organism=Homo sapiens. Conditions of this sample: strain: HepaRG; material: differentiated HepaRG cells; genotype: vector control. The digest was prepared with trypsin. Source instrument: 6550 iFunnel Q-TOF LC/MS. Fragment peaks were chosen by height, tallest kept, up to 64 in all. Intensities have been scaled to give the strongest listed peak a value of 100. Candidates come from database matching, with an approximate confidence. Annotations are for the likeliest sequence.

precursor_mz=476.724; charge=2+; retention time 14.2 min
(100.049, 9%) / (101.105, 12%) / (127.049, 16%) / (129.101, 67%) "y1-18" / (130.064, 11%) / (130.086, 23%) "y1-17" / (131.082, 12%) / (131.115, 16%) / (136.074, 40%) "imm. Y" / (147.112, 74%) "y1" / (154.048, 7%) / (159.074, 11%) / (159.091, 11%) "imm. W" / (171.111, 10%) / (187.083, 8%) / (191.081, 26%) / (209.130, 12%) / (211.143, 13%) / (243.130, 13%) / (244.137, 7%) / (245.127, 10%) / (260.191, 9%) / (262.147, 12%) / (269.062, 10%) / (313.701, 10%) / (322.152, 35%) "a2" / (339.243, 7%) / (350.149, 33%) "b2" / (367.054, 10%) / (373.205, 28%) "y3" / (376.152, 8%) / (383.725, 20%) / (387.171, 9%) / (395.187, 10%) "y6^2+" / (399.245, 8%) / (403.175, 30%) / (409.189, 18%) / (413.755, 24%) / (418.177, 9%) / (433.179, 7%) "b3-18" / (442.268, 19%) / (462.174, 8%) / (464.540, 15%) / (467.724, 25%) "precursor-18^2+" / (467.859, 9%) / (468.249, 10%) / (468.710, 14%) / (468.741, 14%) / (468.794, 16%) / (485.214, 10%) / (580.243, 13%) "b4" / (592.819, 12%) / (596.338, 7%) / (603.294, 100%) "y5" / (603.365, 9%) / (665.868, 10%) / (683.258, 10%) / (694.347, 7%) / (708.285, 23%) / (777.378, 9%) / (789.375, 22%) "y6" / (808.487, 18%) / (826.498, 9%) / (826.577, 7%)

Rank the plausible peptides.
YWTEPEK
Confidence in the match: 95%

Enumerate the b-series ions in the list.
b2 and b4.

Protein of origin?
Cytochrome P450 3A4 (CYP3A4, P08684), residues 407 to 413; it is shared, with other genes numbering 2.